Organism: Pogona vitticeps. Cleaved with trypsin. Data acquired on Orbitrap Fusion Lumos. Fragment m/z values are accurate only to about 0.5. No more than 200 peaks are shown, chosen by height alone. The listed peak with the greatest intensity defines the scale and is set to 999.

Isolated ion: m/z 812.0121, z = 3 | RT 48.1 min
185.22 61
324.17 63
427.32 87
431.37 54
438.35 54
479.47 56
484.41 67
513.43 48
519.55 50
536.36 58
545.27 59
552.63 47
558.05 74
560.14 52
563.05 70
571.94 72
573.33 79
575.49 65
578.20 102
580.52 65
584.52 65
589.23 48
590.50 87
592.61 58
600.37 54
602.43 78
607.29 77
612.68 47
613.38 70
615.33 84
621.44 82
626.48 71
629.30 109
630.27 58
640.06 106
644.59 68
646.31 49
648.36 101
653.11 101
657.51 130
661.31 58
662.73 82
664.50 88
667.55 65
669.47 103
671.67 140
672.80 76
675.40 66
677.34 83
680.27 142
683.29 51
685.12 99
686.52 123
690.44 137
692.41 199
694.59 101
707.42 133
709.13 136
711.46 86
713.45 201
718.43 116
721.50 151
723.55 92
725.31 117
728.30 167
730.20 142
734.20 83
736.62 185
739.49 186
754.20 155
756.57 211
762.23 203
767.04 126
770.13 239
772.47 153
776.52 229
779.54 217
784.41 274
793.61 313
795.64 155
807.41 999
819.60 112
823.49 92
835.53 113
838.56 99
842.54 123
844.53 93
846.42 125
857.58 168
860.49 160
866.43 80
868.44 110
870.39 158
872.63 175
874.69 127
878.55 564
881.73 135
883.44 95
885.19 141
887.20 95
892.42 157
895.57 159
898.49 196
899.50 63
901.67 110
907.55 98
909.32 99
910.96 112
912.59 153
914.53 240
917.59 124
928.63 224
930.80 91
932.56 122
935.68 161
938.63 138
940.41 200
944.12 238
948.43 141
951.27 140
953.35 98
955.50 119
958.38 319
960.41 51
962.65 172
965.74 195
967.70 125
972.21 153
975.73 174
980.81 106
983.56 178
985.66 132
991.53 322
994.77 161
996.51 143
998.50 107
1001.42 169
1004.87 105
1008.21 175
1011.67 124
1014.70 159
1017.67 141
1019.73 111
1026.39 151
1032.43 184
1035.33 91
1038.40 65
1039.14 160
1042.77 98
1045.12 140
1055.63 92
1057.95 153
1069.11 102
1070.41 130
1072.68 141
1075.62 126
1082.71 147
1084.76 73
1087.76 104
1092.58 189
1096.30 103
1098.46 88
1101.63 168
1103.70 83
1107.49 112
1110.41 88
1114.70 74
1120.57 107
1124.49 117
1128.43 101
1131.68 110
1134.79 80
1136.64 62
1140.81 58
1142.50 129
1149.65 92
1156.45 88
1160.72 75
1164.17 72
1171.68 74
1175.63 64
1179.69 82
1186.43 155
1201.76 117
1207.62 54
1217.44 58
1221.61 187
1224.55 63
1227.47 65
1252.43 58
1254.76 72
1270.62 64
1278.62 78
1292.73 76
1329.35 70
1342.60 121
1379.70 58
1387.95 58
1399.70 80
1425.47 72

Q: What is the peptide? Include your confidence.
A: {"ADHNTGC(cam)DSPSAETLWNSSAEGK": "99%"}

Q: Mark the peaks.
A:
* 692.41 = y7+
* 878.55 = y8+
* 991.53 = y9+
* 1092.58 = y10+
* 1221.61 = y11+
* 1292.73 = y12+
* 1379.70 = y13+
* 690.44 = y13++
* 948.43 = y18++
* 324.17 = b3+
* 438.35 = b4+
* 958.38 = b9+
* 1142.50 = b11+
* 571.94 = b11++
* 607.29 = b12++
* 1342.60 = b13+
* 940.41 = b9-H2O+
* 1038.40 = b10-NH3+
* 1124.49 = y21++ or b11-H2O+